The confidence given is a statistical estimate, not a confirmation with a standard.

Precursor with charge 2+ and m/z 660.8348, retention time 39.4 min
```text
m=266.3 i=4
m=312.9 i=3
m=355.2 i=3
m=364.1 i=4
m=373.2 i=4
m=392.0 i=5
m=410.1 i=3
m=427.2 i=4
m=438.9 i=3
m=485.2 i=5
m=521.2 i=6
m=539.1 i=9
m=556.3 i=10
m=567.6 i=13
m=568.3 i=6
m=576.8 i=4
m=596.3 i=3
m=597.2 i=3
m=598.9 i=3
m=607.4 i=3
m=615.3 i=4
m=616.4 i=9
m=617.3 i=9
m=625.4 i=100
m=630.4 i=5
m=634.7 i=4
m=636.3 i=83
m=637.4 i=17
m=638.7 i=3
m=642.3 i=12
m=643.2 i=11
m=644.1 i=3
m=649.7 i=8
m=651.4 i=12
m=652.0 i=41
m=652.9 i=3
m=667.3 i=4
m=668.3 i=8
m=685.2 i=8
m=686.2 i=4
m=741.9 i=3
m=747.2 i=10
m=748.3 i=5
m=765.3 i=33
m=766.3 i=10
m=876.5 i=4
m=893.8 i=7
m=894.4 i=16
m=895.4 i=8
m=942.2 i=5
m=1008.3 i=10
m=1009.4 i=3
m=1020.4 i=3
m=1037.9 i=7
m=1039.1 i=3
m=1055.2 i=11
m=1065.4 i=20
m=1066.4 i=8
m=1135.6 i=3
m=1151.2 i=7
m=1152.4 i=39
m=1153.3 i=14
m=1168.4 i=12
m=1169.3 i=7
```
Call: APSGNEEPC[Carbamidomethyl]LLK[Label:13C(6)], 99%
Mods: carbamidomethylation on C9 and a heavy SILAC label on K12
Molecular formula: C49[13C]6H91N15O20S
Precursor error: +4.8 ppm
Share of listed intensity explained: 76%
Bonds covered: 11 of 11
Observed mass: 1319.655 Da
Order not fixed by the main ion series: none
Interpreted peaks: 625.4 -> y11++; 636.3 -> y5+; 652.0 -> parent-H2O++; 1152.4 -> y10+; 765.3 -> y6+; 1065.4 -> y9+; 637.4 -> y5+ iso1; 894.4 -> y7+; 1153.3 -> y10+ iso1; 1168.4 -> b11+; 1055.2 -> b10+; 766.3 -> y6+ iso1; 556.3 -> b6+; 747.2 -> y6-H2O+; 1008.3 -> y8+; 539.1 -> y4+; 616.4 -> y11-H2O++; 685.2 -> b7+; 895.4 -> y7+ iso1; 668.3 -> b7-NH3+; 1066.4 -> y9+ iso1; 1169.3 -> b11+ iso1; 521.2 -> y4-H2O+; 942.2 -> b9+; 266.3 -> y2+; 576.8 -> y10++; 667.3 -> b7-H2O+; 427.2 -> b5+; 686.2 -> b7+ iso1; 876.5 -> y7-H2O+; 1009.4 -> y8+ iso1; 410.1 -> b5-NH3+; 312.9 -> b4+

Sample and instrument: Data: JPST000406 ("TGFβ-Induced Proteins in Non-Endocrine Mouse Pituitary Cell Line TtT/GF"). The sample was obtained from Mus musculus. Sample conditions: strain: TtT/GF; material: cultured cells; silac mix: vehicle (light) and SB431542 TGFβ receptor I inhibitor (heavy); fraction: fraction 4. Digest: trypsin. The peptides were measured on LTQ Orbitrap. Fragments were measured at unit resolution, so match them within 0.5 m/z.